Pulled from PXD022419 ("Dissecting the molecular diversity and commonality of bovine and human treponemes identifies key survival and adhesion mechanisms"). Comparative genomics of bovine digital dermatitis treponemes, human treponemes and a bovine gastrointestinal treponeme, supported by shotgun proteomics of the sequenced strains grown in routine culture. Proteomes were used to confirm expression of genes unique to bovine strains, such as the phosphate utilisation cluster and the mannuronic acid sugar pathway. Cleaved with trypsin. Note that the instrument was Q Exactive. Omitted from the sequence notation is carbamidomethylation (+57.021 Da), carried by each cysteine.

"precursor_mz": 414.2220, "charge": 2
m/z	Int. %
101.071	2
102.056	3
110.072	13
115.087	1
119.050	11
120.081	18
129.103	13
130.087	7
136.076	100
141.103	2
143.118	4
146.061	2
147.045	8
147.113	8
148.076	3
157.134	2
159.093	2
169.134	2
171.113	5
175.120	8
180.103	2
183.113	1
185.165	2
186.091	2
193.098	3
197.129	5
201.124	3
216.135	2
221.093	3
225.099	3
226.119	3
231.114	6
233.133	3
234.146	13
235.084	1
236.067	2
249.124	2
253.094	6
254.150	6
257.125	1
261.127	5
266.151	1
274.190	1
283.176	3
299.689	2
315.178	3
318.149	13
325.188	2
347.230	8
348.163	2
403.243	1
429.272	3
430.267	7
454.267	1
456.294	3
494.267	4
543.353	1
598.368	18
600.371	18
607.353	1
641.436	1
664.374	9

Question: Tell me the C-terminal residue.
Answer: The residue is lysine (K).

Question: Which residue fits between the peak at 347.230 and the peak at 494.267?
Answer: Taking the difference yields 147.037, in agreement with methionine (M) with oxidation, residue mass 147.035.

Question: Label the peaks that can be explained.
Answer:
136.076 Imm-Y
600.371 y(6)-CH4SO
318.149 internal-GIM(+15.99)
234.146 y(2)
129.103 y(1)-H2O
664.374 y(6)
147.113 y(1)
347.230 y(3)
430.267 y(4)-CH4SO
130.087 y(1)-NH3
261.127 internal-IM(+15.99)
171.113 internal-GI
143.118 internal-GI-CO
494.267 y(4)
193.098 a(2)
221.093 b(2)
201.124 internal-LS
233.133 internal-IM(+15.99)-CO
216.135 y(2)-H2O
348.163 internal-M(+15.99)LS
183.113 internal-LS-H2O
543.353 y(5)-CH4SO
607.353 y(5)

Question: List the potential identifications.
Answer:
#1 YGIM(+15.99)LSK (99%)

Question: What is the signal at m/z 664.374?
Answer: Ion: y(6). m/z: 664.374. Corresponds to the last 6 residues (GIMLSK), charge 1+.

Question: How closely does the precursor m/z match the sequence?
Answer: Calculated m/z 414.2202 implies an error of +4.3 ppm.